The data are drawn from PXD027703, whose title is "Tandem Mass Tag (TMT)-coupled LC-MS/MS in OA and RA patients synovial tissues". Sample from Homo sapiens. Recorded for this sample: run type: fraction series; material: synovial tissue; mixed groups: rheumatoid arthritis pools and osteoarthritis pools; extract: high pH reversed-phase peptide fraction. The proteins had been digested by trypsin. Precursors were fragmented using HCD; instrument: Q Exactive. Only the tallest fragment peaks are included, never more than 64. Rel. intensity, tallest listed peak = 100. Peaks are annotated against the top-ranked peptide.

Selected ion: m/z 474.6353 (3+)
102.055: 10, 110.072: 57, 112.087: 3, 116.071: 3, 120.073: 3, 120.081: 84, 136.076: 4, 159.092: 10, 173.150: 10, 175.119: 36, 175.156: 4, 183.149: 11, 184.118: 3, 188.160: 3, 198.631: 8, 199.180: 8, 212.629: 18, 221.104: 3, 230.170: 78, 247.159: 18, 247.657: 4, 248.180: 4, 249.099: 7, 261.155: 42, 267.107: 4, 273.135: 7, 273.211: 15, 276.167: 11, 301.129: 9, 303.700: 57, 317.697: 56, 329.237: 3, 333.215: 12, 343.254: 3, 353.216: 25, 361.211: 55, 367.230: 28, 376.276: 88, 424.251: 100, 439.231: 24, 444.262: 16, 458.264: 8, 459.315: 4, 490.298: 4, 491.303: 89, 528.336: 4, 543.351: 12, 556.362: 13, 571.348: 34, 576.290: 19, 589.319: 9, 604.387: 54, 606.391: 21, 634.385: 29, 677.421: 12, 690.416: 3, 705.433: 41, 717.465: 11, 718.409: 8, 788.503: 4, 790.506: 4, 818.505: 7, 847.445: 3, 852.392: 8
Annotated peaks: 376.276 y1 | 491.303 y2 | 604.387 y3 | 717.465 y4 | 788.503 y5 | 528.336 y8++ | 367.230 b1 | 184.118 b1++ | 424.251 b2 | 212.629 b2++ | 261.155 b3++ | 634.385 b4 | 317.697 b4++ | 353.216 b5++ | 818.505 b6 | 606.391 a4 | 110.072 imm. H | 230.170 intact tag
Rank 1: (tmt)-HGPLALIDK(tmt)
Match probability: 99%
Could also be: none
Modifications: a TMT 6/10/11-plex tag on the N-terminus and a TMT 6/10/11-plex tag on K9
Chemical formula: C60[13C]8H114N14[15N]2O16
Calculated mass: 1420.8808 Da
Share of listed intensity explained: 53%
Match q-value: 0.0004
Protein: Glutamine--fructose-6-phosphate aminotransferase [isomerizing] 2 (GFPT2, O94808)
Position in protein: 578-586
Organism: Homo sapiens
Observed mass: 1420.884 Da
Order not shown by the fragments: none